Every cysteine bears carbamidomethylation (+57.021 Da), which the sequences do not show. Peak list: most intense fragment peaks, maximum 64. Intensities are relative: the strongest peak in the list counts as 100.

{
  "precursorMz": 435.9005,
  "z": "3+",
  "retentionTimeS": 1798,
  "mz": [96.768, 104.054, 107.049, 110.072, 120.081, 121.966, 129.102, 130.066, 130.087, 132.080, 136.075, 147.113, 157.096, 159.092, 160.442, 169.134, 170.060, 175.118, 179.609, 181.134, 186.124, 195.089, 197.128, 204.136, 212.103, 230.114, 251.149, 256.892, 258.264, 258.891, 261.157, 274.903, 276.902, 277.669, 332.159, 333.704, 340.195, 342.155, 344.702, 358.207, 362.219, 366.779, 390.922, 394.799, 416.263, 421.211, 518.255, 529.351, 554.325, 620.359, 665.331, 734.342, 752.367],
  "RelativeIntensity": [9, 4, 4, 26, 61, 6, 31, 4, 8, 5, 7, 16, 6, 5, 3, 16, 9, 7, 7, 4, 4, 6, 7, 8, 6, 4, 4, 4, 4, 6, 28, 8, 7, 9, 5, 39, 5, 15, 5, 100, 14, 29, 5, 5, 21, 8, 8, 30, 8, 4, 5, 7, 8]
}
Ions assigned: {"147.113": "y1 +K", "204.136": "y2 +G", "261.157": "y3 +G", "358.207": "y4 +P", "179.609": "y4++", "554.325": "y6 +PV", "277.669": "y6++", "421.211": "b3 +KYE", "518.255": "b4 +P", "665.331": "b5 +F", "752.367": "b6 +S", "129.102": "y1-H2O", "130.087": "y1-NH3", "186.124": "y2-H2O", "734.342": "b6-H2O", "169.134": "internal-PV-CO", "197.128": "internal-PV", "212.103": "internal-PGG", "332.159": "internal-PFS", "120.081": "imm(F)", "136.075": "imm(Y)"}
Candidate sequences:
  KYEPFSPVPGGK (prob. 99%)
Modified residues: none
Elemental formula: C62H92N14O17
Monoisotopic mass: 1304.6765 Da
Backbone bonds with an ion: 8 of 11
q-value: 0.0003
Protein: Complement factor H-related 1 (Cfhr1, F7ESI5)
Position in protein: 61-72
Observed mass: 1304.680 Da

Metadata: The material is from Rattus norvegicus. Sample details: treatment: vehicle (DMSO); dose: 0 µM (1% DMSO); time: 24 h. Protease used: trypsin. Note that the instrument was Q Exactive.